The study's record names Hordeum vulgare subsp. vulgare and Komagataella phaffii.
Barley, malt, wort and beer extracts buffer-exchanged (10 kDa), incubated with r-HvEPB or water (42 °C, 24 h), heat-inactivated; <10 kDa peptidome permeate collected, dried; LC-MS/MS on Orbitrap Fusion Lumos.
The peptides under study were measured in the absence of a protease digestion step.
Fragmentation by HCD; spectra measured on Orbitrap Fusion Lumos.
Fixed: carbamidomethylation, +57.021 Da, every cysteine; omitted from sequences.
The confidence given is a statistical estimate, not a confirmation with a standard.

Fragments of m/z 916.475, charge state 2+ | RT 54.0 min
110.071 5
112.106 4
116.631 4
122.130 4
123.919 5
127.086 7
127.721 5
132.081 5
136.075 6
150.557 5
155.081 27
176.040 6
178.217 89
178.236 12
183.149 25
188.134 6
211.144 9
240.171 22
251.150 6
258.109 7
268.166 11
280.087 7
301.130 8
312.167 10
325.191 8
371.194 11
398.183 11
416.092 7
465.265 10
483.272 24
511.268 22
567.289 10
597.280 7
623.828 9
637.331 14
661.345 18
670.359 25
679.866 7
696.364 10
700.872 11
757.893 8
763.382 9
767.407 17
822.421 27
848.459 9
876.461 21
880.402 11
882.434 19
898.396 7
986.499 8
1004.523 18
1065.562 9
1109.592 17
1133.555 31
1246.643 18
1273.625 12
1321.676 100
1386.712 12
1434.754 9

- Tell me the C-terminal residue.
  G, glycine.

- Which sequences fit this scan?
  GWGPIPDVKDAHIQELG (99%)

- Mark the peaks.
  110.071 imm(H)
268.166 internal-GPI
301.130 b3
371.194 internal-IQE
398.183 b4
483.272 a5
511.268 b5
637.331 b12 2+
661.345 y12 2+
696.364 y6
757.893 b14 2+
767.407 y7
822.421 b8
882.434 y8
1109.592 y10
1273.625 b12
1321.676 y12
1386.712 b13
1434.754 y13

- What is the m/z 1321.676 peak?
  m/z 1321.676, ion y12, the last 12 residues (PDVKDAHIQELG), charge 1+.

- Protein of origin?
  Predicted protein (LOC123429535, F2EC58, Hordeum vulgare), residues 34 to 50.

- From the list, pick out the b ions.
  b3, b4, b5, b8, b12, b13 and b14.